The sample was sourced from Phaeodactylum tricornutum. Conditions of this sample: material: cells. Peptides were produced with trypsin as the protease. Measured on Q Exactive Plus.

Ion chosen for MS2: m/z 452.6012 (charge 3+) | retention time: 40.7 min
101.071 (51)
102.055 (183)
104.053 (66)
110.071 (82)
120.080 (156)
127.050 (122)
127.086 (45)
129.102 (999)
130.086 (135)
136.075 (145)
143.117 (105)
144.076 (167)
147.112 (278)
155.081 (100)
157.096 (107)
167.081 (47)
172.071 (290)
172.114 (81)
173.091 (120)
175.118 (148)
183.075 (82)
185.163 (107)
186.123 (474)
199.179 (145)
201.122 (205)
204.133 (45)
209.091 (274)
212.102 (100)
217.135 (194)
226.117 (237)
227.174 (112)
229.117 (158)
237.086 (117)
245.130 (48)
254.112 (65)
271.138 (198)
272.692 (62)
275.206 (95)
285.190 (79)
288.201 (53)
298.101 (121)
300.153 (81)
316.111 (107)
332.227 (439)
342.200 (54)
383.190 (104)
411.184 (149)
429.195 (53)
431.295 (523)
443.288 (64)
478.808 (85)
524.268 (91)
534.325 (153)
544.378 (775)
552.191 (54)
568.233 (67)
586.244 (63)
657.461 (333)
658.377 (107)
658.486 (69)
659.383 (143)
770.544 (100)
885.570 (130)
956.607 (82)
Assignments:
- 129.102: y(1)-H2O
- 544.378: y(5)
- 431.295: y(4)
- 186.123: GK internal
- 332.227: y(3)
- 657.461: y(6)
- 172.071: b(2)
- 147.112: y(1)
- 201.122: VE-CO internal
- 271.138: b(3)
- 102.055: E immonium
- 144.076: a(2)
- 229.117: VE internal
- 534.325: y(10)-H2O^2+
- 199.179: LI-CO internal
- 130.086: y(1)-NH3
- 885.570: y(8)
- 298.101: EAD-H2O internal
- 227.174: LI internal
- 157.096: GV internal
- 316.111: EAD internal
- 770.544: y(7)
- 275.206: y(2)
- 478.808: y(9)^2+
- 956.607: y(9)
- 300.153: VEA internal
- 285.190: VGK internal
- 568.233: b(6)-H2O
- 254.112: b(3)-NH3
- 443.288: y(8)^2+
- 586.244: b(6)
- 272.692: y(5)^2+
- 342.200: DLI internal
- 429.195: EADL internal
Shortlist:
#1 NGVEADLILVGKK (0.99)
Elemental formula: C60H106N16O19; Precursor mass error: -0.2 ppm; Share of listed intensity explained: 68%; Backbone bonds with an ion: 11 of 12; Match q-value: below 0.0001; Protein's organism: Phaeodactylum tricornutum; Observed mass: 1354.782 Da; Order not shown by the fragments: N1-G2